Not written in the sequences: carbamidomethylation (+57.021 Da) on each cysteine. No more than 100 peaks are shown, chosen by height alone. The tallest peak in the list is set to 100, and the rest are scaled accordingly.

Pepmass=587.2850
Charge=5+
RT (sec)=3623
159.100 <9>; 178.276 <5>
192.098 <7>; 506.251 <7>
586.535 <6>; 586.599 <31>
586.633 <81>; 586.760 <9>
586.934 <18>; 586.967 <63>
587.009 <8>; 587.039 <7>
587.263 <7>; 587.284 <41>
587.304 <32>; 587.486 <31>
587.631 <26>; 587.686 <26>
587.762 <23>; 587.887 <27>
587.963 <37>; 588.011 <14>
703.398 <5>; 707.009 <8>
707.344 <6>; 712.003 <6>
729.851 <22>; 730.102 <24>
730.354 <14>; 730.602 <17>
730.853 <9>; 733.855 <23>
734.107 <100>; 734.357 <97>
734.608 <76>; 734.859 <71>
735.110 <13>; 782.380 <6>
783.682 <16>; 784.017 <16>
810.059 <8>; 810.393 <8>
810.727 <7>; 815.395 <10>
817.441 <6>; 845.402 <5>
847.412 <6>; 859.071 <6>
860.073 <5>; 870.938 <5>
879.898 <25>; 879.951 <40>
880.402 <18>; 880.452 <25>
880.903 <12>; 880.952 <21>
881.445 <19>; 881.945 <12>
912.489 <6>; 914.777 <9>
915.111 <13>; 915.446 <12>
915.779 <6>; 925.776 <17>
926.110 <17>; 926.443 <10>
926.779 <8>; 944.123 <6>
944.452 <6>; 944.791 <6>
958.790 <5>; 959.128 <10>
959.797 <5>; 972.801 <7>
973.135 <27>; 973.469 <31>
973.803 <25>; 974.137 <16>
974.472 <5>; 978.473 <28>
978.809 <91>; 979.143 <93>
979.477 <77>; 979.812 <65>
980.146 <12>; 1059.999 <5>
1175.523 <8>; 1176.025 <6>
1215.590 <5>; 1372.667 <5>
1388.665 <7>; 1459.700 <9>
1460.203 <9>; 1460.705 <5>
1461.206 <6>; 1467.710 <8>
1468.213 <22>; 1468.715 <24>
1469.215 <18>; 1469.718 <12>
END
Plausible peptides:
* SSLPTTVNGYHASGTPAHPPETAHM[Oxidation]SLR (0.99)
Modifications: oxidation on M25 | Formula: C125H194N38O42S | Monoisotopic mass: 2931.3934 Da | From protein: Growth arrest-specific protein 7 (Gas7, Q60780) | Position in protein: 68-95 | Organism: Mus musculus | Neutral mass: 2931.389 Da
What each peak is: 159.100 [z1], 192.098 [c2], 506.251 [z4], 587.284 [p^5+], 587.486 [p^5+ iso1], 587.686 [p^5+ iso2], 587.887 [p^5+ iso3], 703.398 [c7], 707.009 [c21^3+], 707.344 [c21^3+ iso1], 733.855 [p^4+], 810.059 [c24^3+], 810.393 [c24^3+ iso1], 810.727 [c24^3+ iso2], 815.395 [z7], 817.441 [c8], 859.071 [c25^3+], 914.777 [z26^3+], 915.111 [z26^3+ iso1], 915.446 [z26^3+ iso2], 915.779 [z26^3+ iso3], 925.776 [c27^3+], 926.110 [c27^3+ iso1], 926.443 [c27^3+ iso2], 926.779 [c27^3+ iso3], 1388.665 [c14-1], 1459.700 [y13], 1460.705 [y13 iso1]

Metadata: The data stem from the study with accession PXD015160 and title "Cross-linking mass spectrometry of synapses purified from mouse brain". The sample was taken from Mus musculus. The sample: material: hippocampal synaptosomes; treatment: DSSO cross-linking. The proteins were cleaved with trypsin. Tandem mass spectra were obtained on LTQ Orbitrap by means of ETD fragmentation.